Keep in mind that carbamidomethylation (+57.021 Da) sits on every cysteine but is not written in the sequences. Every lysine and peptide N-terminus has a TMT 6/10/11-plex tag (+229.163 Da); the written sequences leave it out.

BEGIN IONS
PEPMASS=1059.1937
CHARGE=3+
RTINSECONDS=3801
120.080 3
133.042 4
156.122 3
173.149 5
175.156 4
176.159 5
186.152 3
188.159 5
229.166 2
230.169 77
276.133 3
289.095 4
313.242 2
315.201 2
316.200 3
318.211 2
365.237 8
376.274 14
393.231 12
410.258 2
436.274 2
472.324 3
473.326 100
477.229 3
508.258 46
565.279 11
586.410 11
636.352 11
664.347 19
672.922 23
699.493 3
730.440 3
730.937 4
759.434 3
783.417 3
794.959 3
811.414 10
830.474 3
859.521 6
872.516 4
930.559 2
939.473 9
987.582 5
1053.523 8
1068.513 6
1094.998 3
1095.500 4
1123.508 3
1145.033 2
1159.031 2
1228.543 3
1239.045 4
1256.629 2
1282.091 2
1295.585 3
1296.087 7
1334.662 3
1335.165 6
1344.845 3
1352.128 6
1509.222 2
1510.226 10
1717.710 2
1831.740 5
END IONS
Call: YN[Deamidated]GVFQECCQAEDKGACLLPK
Estimated confidence: secure
Molecular formula: C129[13C]12H222N31[15N]3O42S3
Theoretical neutral mass: 3174.5757 Da
Error: -5.2 ppm
Bond coverage: 19 of 20
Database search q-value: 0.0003
Source protein: Albumin (ALB, P02769)
Organism: Bos taurus
Measured neutral mass: 3174.559 Da
Residues whose order the peaks leave open: C9-Q10
Peaks accounted for: {"376.27": "y(1)+", "473.33": "y(2)+", "586.41": "y(3)+", "699.49": "y(4)+", "859.52": "y(5)+", "930.56": "y(6)+", "987.58": "y(7)+", "1344.85": "y(8)+", "672.92": "y(8)++", "730.44": "y(9)++", "794.96": "y(10)++", "830.47": "y(11)++", "1256.63": "y(17)++", "1334.66": "y(19)++", "393.23": "b(1)+", "508.26": "b(2)+", "565.28": "b(3)+", "664.35": "b(4)+", "811.41": "b(5)+", "939.47": "b(6)+", "1068.51": "b(7)+", "1228.54": "b(8)+", "1831.74": "b(13)+", "1095.00": "b(14)++", "1123.51": "b(15)++", "1159.03": "b(16)++", "1239.05": "b(17)++", "1295.59": "b(18)++", "1352.13": "b(19)++", "365.24": "a(1)+", "636.35": "a(4)+", "783.42": "a(5)+", "1053.52": "precursor-NH3+++", "276.13": "int FQ", "289.10": "int CQ", "120.08": "immonium F", "133.04": "immonium C(cam)", "230.17": "intact tag", "730.94": "y(9)++ iso1", "1095.50": "b(14)++ iso1", "1296.09": "b(18)++ iso1", "1335.17": "y(19)++ iso1"}

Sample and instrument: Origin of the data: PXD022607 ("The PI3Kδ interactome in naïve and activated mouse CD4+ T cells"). organism=Mus musculus. The sample: material: CD4+ T cell blasts; extract: streptavidin affinity purification; mixed: p110δ-AviTag vs control pull-down, unstimulated vs TCR-stimulated. The protein sample was treated with trypsin for digestion. Mass spectrometer Q Exactive Plus, fragmentation HCD.